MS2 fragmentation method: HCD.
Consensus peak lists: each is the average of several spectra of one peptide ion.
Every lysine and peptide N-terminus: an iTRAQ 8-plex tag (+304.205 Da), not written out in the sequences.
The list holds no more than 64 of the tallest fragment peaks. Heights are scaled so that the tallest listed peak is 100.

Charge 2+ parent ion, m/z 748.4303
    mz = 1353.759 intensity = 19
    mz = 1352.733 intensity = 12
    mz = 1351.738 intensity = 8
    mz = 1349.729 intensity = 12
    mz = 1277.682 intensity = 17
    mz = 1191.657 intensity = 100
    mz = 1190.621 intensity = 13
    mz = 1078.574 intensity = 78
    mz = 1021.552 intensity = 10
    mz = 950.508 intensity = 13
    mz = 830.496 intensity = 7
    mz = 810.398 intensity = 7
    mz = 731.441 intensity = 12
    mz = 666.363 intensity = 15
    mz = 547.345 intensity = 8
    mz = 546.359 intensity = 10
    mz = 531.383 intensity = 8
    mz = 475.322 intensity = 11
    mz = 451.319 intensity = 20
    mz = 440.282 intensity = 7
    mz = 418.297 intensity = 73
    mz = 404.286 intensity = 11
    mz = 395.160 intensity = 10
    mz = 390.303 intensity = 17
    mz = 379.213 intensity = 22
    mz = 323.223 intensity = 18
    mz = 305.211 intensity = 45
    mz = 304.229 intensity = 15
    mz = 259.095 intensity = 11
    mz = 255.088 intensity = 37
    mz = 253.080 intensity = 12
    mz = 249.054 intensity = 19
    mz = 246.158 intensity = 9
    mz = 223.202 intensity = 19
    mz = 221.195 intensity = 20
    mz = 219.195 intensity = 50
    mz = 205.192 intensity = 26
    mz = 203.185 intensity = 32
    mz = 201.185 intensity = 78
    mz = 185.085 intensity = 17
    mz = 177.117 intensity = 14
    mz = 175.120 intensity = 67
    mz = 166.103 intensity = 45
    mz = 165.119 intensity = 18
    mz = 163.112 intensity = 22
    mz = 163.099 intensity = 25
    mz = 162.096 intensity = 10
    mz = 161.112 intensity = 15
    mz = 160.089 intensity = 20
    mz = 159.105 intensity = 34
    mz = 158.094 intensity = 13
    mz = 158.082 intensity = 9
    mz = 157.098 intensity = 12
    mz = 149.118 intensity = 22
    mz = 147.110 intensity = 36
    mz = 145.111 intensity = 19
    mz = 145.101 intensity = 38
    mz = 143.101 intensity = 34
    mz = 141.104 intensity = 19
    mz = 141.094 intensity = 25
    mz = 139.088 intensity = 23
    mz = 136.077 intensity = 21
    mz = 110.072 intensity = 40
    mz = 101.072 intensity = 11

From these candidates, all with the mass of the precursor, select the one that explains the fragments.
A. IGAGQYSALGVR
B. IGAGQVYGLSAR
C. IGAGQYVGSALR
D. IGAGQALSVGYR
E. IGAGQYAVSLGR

Pick B, IGAGQVYGLSAR.

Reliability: 0.99
What each peak is:
  101.072 immonium Q
  136.077 immonium Y
  158.094 y1-NH3
  175.120 y1
  246.158 y2
  305.211 whole tag
  390.303 a1
  418.297 b1
  475.322 b2
  546.359 b3
  666.363 y6
  731.441 b5
  950.508 y9
  1021.552 y10
  1078.574 y11